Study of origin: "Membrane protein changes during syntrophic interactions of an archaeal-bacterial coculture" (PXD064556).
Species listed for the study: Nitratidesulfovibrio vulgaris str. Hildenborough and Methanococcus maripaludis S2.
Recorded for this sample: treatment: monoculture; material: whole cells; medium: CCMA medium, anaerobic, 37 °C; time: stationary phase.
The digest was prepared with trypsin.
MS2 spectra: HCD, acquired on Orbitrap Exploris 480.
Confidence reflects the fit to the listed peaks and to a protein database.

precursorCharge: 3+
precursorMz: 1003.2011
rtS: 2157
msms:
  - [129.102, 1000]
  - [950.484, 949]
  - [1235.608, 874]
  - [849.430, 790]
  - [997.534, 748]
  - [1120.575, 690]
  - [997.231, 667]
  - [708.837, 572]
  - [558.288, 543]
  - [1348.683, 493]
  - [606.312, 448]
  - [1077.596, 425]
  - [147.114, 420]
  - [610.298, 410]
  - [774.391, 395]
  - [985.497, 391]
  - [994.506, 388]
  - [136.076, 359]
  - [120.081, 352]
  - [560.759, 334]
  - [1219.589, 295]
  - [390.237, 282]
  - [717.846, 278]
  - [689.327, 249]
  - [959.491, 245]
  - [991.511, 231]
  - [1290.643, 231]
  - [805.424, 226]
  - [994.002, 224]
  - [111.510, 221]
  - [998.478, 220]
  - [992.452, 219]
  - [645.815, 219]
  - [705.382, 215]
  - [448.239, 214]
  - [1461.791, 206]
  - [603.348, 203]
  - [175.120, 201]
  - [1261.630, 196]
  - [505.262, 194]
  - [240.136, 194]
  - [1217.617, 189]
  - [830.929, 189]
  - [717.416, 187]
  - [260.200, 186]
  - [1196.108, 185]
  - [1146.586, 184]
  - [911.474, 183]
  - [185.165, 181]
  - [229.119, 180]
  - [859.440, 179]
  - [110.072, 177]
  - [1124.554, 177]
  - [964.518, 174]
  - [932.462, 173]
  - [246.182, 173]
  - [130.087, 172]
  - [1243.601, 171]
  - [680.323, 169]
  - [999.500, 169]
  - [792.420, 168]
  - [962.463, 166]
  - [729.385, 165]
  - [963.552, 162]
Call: ASTTGKESTEQVASGLLINGITGSVGTSDVK (55%); or ASTTGKESTEQVASGILINGITGSVGTSDVK (25%); or ASTTGKESTEQVASGLLLNGITGSVGTSDVK (10%)
Leucine and isoleucine cannot be told apart here.
Peak annotations under the best match: [(129.102, "y1-18"), (130.087, "y1-17"), (147.114, "y1"), (246.182, "y2"), (448.239, "y4"), (560.759, "b11^2+"), (606.312, "y6"), (610.298, "b12^2+"), (645.815, "b13^2+"), (680.323, "b14-18^2+"), (689.327, "b14^2+"), (705.382, "y7"), (708.837, "b15-18^2+"), (717.846, "b15^2+"), (774.391, "b16^2+"), (792.420, "y8"), (830.929, "b17^2+"), (849.430, "y9"), (932.462, "y10-18"), (950.484, "y10"), (992.452, "b10"), (997.534, "p-17^3+"), (1120.575, "y12"), (1217.617, "y13-17"), (1219.589, "b12"), (1290.643, "b13")]